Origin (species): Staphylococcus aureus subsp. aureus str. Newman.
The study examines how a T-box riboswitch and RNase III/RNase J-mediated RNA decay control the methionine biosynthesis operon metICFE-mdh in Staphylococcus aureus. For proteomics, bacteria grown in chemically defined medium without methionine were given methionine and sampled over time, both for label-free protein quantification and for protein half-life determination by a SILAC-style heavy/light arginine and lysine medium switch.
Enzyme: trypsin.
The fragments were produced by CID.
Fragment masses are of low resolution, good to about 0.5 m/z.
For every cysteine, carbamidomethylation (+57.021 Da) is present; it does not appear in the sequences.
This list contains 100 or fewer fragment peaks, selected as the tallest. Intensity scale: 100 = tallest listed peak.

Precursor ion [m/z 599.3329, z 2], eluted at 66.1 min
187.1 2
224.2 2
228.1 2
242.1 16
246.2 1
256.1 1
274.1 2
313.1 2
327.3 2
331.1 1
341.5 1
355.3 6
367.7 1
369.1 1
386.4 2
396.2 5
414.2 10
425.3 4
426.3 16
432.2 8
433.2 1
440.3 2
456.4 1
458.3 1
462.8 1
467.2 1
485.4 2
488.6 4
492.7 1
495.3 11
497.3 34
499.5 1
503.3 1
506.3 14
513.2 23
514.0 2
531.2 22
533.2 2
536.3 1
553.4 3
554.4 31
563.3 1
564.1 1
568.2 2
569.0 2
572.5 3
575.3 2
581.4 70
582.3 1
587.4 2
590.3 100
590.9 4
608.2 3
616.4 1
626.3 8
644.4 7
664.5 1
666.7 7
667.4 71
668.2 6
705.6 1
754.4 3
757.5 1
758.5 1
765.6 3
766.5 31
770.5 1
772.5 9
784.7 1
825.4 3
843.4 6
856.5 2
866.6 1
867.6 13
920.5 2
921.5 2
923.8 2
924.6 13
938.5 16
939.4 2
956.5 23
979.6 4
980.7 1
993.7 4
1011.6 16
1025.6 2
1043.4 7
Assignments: 242.1 (y2+) | 355.3 (y3+) | 426.3 (y4+) | 554.4 (y5+) | 667.4 (y6+) | 766.5 (y7+) | 867.6 (y8+) | 924.6 (y9+) | 1011.6 (y10+) | 506.3 (y10++) | 432.2 (b5+) | 531.2 (b6+) | 644.4 (b7+) | 772.5 (b8+) | 843.4 (b9+) | 956.5 (b10+) | 224.2 (y2-H2O+) | 425.3 (y8-H2O++) | 993.7 (y10-H2O+) | 497.3 (y10-H2O++) | 313.1 (b4-H2O+) | 414.2 (b5-H2O+) | 513.2 (b6-H2O+) | 626.3 (b7-H2O+) | 754.4 (b8-H2O+) | 825.4 (b9-H2O+) | 938.5 (b10-H2O+) | 1025.6 (b11-H2O+) | 590.3 (precursor-H2O++) | 433.2 (b5+ isotope) | 514.0 (b6-H2O+ isotope)
Top hit: ADSGTVIQAISK(+8.01), confident, 99%
Chemical formula: C44[13C]6H88N12[15N]2O19
Precursor mass error: +1.7 ppm
Matched intensity: 73%
Bonds covered: 9 of 11
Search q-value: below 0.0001
Precursor neutral mass: 1196.651 Da